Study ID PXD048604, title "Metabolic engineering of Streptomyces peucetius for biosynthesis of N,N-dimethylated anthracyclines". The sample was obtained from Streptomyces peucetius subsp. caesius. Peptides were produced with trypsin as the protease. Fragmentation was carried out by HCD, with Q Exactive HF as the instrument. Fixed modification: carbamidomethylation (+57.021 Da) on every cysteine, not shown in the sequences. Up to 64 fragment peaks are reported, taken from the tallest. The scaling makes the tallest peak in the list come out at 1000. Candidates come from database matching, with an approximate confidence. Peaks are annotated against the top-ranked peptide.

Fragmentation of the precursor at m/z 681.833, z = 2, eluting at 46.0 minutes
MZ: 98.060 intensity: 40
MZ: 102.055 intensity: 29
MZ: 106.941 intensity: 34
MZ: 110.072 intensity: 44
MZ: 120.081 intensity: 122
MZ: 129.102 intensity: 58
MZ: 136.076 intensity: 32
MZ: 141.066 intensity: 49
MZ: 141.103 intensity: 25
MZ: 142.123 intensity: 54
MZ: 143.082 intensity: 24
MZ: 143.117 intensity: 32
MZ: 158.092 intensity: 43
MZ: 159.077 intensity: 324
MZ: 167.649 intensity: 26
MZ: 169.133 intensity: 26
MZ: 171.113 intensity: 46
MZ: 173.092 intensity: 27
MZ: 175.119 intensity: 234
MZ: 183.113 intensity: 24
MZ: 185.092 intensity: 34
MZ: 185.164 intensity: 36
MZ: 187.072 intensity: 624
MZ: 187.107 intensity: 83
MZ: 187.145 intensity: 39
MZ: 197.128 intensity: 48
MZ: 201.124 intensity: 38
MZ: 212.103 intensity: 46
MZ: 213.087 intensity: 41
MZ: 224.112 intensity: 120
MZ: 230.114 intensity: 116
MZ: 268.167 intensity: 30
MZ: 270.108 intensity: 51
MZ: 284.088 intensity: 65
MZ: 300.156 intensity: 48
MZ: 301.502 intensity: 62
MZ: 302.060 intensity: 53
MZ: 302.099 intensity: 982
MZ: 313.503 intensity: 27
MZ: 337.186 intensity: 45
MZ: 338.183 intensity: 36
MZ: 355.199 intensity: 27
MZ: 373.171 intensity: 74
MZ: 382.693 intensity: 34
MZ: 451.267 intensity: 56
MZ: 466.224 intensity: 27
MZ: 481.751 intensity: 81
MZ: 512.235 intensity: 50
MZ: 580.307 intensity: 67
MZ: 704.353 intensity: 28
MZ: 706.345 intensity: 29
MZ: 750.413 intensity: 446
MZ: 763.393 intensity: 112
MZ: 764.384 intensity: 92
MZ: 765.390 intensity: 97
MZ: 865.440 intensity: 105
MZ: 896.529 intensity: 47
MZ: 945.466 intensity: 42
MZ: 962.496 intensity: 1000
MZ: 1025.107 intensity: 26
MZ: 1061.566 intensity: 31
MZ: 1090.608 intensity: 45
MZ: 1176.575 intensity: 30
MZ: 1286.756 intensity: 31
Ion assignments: 175.119 is y1 +R, 338.183 is y2 +Y, 451.267 is y3 +I, 580.307 is y4 +E, 750.413 is y6 +GL, 865.440 is y7 +D, 962.496 is y8 +P, 481.751 is y8++, 1061.566 is y9 +V, 187.072 is b2 +DA, 302.099 is b3 +D, 158.092 is y1-NH3, 945.466 is y8-NH3, 284.088 is b3-H2O, 159.077 is a2, 143.117 is int(GL-CO), 169.133 is int(VP-CO), 171.113 is int(GL), 185.092 is int(PD-CO), 197.128 is int(VP), 213.087 is int(PD), 270.108 is int(PDG), 300.156 is int(GLE), 512.235 is int(PDGLE), 102.055 is Imm-E, 136.076 is Imm-Y
Candidate sequences:
1. DADVPDGLEIYR, confident, 99%
Modifications: none
Formula: C59H91N15O22
Calculated mass: 1361.6463 Da
Share of listed intensity explained: 70%
Bond coverage: 9 of 11
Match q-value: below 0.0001
From protein: Aromatic amino acid aminotransferase (hisC, A0ABY6I8B5)
Neutral mass: 1361.651 Da